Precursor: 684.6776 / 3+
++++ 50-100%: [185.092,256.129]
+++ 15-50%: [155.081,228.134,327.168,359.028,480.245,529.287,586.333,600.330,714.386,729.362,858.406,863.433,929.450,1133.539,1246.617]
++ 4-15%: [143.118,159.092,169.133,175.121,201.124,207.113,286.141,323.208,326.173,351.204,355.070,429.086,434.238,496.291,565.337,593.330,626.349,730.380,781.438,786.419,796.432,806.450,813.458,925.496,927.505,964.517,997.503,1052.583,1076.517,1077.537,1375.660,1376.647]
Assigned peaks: [(155.081, "int. PG"), (159.092, "imm. W"), (175.121, "y1"), (185.092, "b2"), (228.134, "a3"), (256.129, "b3"), (326.173, "int. PVE"), (327.168, "b4"), (351.204, "int. PGPV"), (480.245, "int. PGPVE"), (529.287, "y4"), (593.330, "int. PGPVEL"), (600.330, "y5"), (729.362, "y6"), (858.406, "y7"), (863.433, "y16²⁺"), (929.450, "y8"), (1076.517, "y9"), (1133.539, "y10"), (1246.617, "y11"), (1375.660, "y12")]
Candidate: [Acetyl]-AAAAPGPVELGFAEEAPAWR
Reliability: almost certain, 99%
Close rivals: -
Calculated monoisotopic mass: 2051.0112 Da
Matched intensity: 64%
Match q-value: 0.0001
Neutral mass: 2051.011 Da
Order not fixed by the main ion series: A1-A2, P5-V8, P17-W19

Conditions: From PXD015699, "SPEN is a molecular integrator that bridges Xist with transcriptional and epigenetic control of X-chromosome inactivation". The sample was taken from Mus musculus. Sample details: material: nuclear extract; extract: GFP-trap immunoprecipitate. The protease here was trypsin. Tandem mass spectra were obtained on Q Exactive HF-X by means of HCD fragmentation.